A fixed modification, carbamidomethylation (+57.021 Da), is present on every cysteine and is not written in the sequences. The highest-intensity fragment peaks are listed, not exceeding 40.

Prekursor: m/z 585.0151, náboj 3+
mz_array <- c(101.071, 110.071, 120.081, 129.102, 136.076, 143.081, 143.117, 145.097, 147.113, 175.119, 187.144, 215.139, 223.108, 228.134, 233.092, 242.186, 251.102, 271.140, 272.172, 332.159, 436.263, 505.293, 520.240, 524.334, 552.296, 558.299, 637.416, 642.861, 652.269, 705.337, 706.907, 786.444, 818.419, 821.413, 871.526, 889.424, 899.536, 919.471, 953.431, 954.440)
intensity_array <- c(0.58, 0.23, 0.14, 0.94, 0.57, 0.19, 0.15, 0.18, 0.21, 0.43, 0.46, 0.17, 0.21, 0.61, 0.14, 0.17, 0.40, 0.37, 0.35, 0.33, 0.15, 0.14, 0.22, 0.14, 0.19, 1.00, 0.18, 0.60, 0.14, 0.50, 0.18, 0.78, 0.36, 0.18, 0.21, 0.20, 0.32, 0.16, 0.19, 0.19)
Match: GAVLKPSAASPHLLVHR
Est. probability: 0.90
Modifications: none | Molecular formula: C79H133N25O20 | Monoisotopic mass: 1752.0159 Da | Matched intensity: 26% | Precursor neutral mass: 1752.023 Da
Peak identities: 175.119: y1; 524.334: y4; 637.416: y5; 871.526: y7; 436.263: y7 2+; 642.861: y12 2+; 706.907: y13 2+; 228.134: b3; 101.071: a2; 110.071: Imm-H

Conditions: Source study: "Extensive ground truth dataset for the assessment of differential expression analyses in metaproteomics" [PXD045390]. Peptides were generated by digestion with trypsin. MS/MS on Orbitrap Exploris 480, fragmentation by HCD.